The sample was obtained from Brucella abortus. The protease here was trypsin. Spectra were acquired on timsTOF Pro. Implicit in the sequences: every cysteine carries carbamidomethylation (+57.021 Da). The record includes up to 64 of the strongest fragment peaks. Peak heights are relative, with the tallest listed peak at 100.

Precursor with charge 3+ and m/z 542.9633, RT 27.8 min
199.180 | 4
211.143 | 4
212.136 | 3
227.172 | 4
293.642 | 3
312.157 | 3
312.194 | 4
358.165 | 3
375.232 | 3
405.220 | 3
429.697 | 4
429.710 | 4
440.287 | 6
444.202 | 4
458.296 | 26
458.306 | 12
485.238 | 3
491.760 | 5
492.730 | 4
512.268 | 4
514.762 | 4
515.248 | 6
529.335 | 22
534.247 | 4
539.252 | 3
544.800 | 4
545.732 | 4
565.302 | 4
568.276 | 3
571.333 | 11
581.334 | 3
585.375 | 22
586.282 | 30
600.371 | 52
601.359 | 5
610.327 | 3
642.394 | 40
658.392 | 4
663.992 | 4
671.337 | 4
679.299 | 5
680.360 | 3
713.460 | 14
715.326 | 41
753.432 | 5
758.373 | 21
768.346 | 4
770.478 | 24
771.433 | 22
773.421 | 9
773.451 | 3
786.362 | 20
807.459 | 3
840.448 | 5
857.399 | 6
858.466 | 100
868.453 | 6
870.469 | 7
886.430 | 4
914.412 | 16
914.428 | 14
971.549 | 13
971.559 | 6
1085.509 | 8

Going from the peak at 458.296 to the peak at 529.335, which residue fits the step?
Gap of 71.039 observed, consistent with residue mass 71.037 for alanine (A).

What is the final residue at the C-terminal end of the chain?
Residue: lysine (K).

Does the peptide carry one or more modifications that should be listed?
Negative.

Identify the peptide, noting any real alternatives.
KAEDAAEAAGLAAPLTK
Estimated confidence: 99%

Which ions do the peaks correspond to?
y(6) (600.37); b(7) (715.33); b(6) (586.28); y(4) (458.30); y(8) (770.48); y(5) (529.34); b(8) (786.36); y(7) (713.46); b(10) (914.43); y(4)-H2O (440.29); b(5) (515.25); b(9) (857.40); int PL (211.14); b(4) (444.20); int PLT (312.19); a(10) (886.43); b(8)-H2O (768.35); b(6)++ (293.64); b(6)-H2O (568.28); b(7)++ (358.17); b(3)-NH3 (312.16)
Looks chimeric with: LLSEGPIVTR, 2+, precursor 542.82. Ions: y(5) (585.38); y(6) (642.39); y(7) (771.43); y(8) (858.47); y(9) (971.55)